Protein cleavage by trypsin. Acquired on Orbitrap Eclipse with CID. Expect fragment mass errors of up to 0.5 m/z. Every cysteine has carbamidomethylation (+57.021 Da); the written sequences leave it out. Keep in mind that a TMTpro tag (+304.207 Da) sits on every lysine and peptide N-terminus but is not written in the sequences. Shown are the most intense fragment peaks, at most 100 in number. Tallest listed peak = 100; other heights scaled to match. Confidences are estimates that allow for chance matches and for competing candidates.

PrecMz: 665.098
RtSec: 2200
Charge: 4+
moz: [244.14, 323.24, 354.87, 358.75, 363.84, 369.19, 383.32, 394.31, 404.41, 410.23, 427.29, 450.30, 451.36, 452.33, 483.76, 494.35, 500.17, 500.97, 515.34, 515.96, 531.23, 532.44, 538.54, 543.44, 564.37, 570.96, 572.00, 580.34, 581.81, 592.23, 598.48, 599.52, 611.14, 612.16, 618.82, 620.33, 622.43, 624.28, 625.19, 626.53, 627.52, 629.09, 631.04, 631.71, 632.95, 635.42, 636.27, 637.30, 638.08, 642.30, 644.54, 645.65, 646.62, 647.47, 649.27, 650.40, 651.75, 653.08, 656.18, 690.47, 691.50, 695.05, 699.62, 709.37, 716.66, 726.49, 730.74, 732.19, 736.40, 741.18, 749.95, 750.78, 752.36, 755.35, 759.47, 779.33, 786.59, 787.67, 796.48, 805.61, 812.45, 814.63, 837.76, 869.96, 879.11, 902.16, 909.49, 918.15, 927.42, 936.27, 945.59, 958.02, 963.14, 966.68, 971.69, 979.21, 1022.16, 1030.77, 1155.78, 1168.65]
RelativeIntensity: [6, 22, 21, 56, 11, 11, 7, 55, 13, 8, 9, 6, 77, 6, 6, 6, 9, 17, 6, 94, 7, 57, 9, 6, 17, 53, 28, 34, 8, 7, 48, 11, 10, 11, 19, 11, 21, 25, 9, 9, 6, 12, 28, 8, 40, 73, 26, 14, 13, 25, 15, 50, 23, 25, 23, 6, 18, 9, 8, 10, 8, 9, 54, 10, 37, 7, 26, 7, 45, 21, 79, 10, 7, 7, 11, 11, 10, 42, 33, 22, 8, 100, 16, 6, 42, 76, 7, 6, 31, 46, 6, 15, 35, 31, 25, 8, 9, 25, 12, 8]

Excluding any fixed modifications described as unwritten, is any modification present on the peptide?
Yes, record oxidation on M16.

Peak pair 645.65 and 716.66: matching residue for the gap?
The match is alanine (A): gap 71.01, residue mass 71.04.

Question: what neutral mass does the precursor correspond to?
2656.363 Da. Working: subtract the proton mass 1.00728 from the m/z, then multiply by 4.

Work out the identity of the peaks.
363.84 y3 2+
404.41 b1
451.36 y1
452.33 y1 iso1
532.44 b2
570.96 y6 2+
580.34 b8 2+ or y2-H2O
598.48 y2
599.52 y2 iso1
631.04 b9 2+
635.42 y7 2+
645.65 b3
646.62 b3 iso1
695.05 b10 2+
699.62 y8 2+
716.66 b4
726.49 y3
749.95 y9 2+
752.36 y16 3+
759.47 b11 2+
787.67 b5
814.63 y10 2+
837.76 b12 2+
879.11 y11 2+
902.16 b13 2+
936.27 y12 2+
966.68 b14 2+
971.69 y13 2+
1030.77 b7 or b15 2+

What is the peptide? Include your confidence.
VQIAANEETQEREEQM[Oxidation]K
Assignment confidence: 99%

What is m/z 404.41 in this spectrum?
The peak at m/z 404.41 is the ion b1, which here means the first residue (V), charge 1+.